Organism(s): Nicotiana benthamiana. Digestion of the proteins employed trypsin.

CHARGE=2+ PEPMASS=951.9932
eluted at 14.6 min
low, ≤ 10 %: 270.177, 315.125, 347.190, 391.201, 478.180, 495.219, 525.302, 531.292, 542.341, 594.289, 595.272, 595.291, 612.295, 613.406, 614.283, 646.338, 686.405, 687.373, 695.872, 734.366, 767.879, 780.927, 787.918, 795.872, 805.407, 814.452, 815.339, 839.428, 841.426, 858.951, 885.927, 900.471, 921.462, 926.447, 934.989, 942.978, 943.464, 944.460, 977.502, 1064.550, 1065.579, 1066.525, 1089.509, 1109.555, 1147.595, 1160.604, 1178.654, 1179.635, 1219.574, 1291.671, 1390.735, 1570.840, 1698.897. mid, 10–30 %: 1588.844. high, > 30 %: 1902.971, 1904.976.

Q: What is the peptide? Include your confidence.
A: DAQPTVNLSYQGSAARPK [near certain]

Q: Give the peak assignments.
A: 315.125 (b3), 495.219 (b5-H2O), 525.302 (internal PTVNL), 542.341 (y5), 594.289 (b6-H2O), 595.272 (b6-NH3), 612.295 (b6), 646.338 (y12(2+)), 686.405 (y7), 687.373 (y13-NH3(2+)), 695.872 (y13(2+)), 814.452 (y8), 839.428 (b8), 858.951 (y16(2+)), 926.447 (b9), 942.978 (prec-H2O(2+)), 943.464 (prec-NH3(2+)), 977.502 (y9), 1064.550 (y10), 1089.509 (b10), 1160.604 (y11-NH3), 1291.671 (y12), 1390.735 (y13), 1570.840 (y15-H2O), 1588.844 (y15), 1698.897 (y16-H2O)